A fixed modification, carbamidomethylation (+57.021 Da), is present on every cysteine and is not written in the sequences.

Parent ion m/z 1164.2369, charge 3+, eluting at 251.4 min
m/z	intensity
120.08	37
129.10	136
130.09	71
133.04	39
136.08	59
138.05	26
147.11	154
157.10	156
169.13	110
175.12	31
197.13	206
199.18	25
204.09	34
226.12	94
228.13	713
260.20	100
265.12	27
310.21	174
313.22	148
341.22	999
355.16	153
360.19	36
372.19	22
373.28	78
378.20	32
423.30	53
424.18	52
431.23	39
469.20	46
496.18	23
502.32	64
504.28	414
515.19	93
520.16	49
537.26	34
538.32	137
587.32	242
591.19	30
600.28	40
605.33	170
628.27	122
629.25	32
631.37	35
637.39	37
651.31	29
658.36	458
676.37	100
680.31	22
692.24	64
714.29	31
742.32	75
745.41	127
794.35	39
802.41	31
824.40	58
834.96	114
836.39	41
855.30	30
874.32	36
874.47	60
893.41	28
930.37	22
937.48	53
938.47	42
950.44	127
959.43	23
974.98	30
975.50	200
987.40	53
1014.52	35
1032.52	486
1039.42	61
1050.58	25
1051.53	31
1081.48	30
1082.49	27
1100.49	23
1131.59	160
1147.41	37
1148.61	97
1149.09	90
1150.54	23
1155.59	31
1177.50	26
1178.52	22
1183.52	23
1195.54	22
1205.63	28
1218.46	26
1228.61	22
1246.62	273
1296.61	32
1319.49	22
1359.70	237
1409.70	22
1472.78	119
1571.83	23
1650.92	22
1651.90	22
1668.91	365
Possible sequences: {"(+43.01)-LALYTACGGMNPQECLPVILDVGTENEELLK": 0.99}
Chemical formula: C150H244N38O51S3; Calculated monoisotopic mass: 3489.6830 Da; Error: +1.7 ppm; Share of listed intensity explained: 81%; Bond coverage: 23 of 30; Observed mass: 3489.689 Da
Fragment assignments: 341.22 [b3], 228.13 [b2], 1032.52 [y9], 658.36 [b6-H2O], 504.28 [b4], 1668.91 [y15], 1246.62 [y11], 587.32 [b5-H2O], 1359.70 [y12], 197.13 [int PV], 975.50 [y8], 310.21 [int LPV], 605.33 [b5], 1131.59 [y10], 157.10 [b1], 147.11 [y1], 355.16 [int PQE], 313.22 [a3], 538.32 [int PVILD], 129.10 [a1], 745.41 [y6], 950.44 [b9], 628.27 [int PQECL], 1472.78 [y13], 834.96 [y15++], 169.13 [int PV-CO], 676.37 [b6], 260.20 [y2], 226.12 [int PQ], 515.19 [int PQEC], 373.28 [y3], 130.09 [y1-NH3], 502.32 [y4], 136.08 [immonium Y], 423.30 [int LPVI], 469.20 [int NPQE], 836.39 [b7], 133.04 [immonium C(cam)], 637.39 [int PVILDV], 360.19 [int LYT-H2O], 1014.52 [y9-H2O], 631.37 [y5], 378.20 [int LYT], 1081.48 [b10], 893.41 [b8], 1205.63 [y21++], 265.12 [int YT], 1177.50 [b11-H2O], 496.18 [int YTAC], 1228.61 [y11-H2O], 1651.90 [y15-NH3]

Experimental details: The specimen is from Homo sapiens. Experimental condition: material: cell line; strain: 59M. Protease: trypsin. Fragmentation | HCD.